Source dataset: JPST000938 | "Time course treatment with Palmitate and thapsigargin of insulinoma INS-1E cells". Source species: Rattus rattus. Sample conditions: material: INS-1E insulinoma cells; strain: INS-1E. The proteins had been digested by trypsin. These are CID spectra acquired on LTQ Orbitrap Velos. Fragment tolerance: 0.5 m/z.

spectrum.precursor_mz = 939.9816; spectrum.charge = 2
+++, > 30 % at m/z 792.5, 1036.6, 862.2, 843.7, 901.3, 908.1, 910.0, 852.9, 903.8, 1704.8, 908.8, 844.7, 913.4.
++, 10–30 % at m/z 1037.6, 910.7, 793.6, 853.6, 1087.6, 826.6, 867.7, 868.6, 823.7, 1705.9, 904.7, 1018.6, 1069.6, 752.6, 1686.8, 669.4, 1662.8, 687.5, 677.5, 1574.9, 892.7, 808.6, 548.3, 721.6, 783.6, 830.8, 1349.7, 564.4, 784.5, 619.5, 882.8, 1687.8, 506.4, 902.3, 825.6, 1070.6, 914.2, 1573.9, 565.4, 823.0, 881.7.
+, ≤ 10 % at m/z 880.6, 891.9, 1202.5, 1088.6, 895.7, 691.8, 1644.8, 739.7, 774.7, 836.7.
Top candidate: [iTRAQ8plex]-SREDEDALEQARR - near certain, 99%
Intensity explained: 41%
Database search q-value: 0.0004
From protein: Bromodomain containing 4 (Brd4, D3ZGX8)
Residues: 1518-1530
Annotation: 843.7 (y7) | 1087.6 (y9) | 1202.5 (y10) | 548.3 (b2) | 677.5 (b3) | 792.5 (b4) | 1036.6 (b6) | 1349.7 (b9) | 1704.8 (b12) | 852.9 (b12++) | 825.6 (y7-H2O) | 1069.6 (y9-H2O) | 1018.6 (b6-H2O) | 1686.8 (b12-H2O) | 793.6 (b4 isotope) | 844.7 (y7 isotope) | 1037.6 (b6 isotope) | 1088.6 (y9 isotope) | 1687.8 (b12-H2O isotope) | 1705.9 (b12 isotope)